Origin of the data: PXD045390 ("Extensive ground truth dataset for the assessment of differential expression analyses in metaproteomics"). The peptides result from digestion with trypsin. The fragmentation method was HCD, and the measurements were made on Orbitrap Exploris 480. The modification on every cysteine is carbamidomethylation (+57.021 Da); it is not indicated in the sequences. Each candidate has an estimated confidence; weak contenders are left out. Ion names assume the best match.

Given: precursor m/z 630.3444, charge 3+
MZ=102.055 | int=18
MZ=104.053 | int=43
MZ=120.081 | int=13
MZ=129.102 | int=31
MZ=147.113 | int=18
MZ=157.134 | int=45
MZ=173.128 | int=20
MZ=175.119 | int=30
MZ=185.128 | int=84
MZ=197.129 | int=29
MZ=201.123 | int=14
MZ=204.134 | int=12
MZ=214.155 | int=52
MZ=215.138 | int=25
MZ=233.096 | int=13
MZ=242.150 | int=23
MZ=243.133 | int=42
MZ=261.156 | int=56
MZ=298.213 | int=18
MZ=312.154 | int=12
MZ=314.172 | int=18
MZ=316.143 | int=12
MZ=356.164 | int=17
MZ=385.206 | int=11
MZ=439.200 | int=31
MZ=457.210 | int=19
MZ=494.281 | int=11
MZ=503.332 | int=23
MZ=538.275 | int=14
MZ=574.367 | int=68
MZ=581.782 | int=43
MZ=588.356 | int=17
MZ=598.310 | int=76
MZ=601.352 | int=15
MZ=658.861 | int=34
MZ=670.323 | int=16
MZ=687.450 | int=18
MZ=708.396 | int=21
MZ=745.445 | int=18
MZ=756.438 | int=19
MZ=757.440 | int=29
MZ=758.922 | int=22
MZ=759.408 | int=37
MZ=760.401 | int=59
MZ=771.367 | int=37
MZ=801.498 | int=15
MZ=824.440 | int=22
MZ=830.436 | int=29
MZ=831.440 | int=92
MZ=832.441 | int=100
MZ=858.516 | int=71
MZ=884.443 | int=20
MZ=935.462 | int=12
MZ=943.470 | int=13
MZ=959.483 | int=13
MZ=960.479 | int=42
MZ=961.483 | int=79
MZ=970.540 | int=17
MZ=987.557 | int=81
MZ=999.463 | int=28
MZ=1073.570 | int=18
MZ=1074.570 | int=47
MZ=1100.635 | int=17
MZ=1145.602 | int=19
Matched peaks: 175.119 = y1, 503.332 = y4, 574.367 = y5, 687.450 = y6, 801.498 = y7, 858.516 = y8, 987.557 = y9, 494.281 = y9^2, 1100.635 = y10, 601.352 = y11^2, 658.861 = y12^2, 708.396 = y13^2, 758.922 = y14^2, 824.440 = y15^2, 242.150 = b2, 970.540 = y9-17, 356.164 = b3-17, 457.210 = b4-17, 670.323 = b6-18, 771.367 = b7-18, 214.155 = a2, 102.055 = imm E, 104.053 = imm M
Possible peptides:
#1 QLMTVDTIEGNIASIKR 0.99
Chemical formula: C80H141N23O27S; Calculated monoisotopic mass: 1888.0088 Da; Intensity explained: 34%; Bonds covered: 13 of 16; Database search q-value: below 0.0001; Residues whose order the peaks leave open: Q1-L2, S14-K16